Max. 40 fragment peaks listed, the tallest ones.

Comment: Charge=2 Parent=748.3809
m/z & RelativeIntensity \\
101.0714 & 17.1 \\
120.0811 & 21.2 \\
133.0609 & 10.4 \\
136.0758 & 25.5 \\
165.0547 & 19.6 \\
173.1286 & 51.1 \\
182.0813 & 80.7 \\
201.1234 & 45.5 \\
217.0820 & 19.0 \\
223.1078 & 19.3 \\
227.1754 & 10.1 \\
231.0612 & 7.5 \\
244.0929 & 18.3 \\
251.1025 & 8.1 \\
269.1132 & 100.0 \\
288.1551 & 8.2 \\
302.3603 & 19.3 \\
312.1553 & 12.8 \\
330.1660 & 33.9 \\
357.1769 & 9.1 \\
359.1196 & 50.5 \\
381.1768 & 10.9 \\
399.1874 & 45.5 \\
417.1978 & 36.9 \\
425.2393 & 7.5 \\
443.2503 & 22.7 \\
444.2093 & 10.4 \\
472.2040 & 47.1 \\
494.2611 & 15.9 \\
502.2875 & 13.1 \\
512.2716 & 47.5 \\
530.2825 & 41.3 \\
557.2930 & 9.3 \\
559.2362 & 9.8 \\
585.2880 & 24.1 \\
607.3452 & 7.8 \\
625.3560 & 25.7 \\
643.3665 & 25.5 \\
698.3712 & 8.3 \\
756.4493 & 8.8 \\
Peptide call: SISEIIIDDQISY
Probability: 0.99
Next best: none
Calculated monoisotopic mass: 1494.7454 Da; Precursor mass error: +1.3 ppm; Matched intensity: 82%; Cleavages seen: 8 of 12; Termini: one end was not made by the enzyme
Peak assignments: imm. Q = 101.0714; imm. Y = 136.0758; a2 = 173.1286; y1 = 182.0813; b2 = 201.1234; internal SE = 217.0820; internal II = 227.1754; internal DD = 231.0612; internal DQ = 244.0929; y2-H2O = 251.1025; y2 = 269.1132; b3 = 288.1551; internal ISE-H2O = 312.1553; internal ISE = 330.1660; internal DQI = 357.1769; internal DDQ = 359.1196; b4-H2O = 399.1874; b4 = 417.1978; internal ISEI = 443.2503; internal DQIS = 444.2093; internal IDDQ = 472.2040; a5 = 502.2875; b5-H2O = 512.2716; b5 = 530.2825; b6-H2O = 625.3560; b6 = 643.3665; b7 = 756.4493

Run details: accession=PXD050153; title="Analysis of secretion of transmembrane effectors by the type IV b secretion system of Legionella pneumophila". The material is from Legionella pneumophila. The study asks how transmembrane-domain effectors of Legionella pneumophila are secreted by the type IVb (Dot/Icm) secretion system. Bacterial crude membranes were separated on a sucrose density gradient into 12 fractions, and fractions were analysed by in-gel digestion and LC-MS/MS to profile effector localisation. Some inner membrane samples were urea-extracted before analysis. Enzyme: trypsin. Acquired on Q Exactive with HCD.